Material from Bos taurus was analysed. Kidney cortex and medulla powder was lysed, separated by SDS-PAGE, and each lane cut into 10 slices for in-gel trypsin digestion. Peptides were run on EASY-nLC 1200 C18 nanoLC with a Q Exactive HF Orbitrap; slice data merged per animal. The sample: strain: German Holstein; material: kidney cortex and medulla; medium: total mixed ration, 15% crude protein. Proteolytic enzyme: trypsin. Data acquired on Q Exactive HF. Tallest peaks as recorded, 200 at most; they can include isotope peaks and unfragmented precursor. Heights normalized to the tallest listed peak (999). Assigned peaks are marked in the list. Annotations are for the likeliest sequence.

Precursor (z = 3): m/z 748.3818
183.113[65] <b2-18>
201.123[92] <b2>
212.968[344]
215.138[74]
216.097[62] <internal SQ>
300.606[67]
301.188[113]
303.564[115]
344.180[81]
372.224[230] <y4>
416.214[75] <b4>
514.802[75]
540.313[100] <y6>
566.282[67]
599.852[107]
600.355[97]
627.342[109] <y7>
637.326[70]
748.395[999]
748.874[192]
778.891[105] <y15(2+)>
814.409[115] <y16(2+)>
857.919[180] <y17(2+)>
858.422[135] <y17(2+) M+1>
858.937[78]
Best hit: LSSQISAGEEKWNSVSPAPAGK
Chance of being right: 0.90
PTMs: none
Formula: C97H155N27O34
Theoretical neutral mass: 2242.1230 Da
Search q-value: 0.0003
From protein: Metadherin (MTDH, A0A3Q1MQI0)
Position in protein: 294-315
Protein's organism: Bos taurus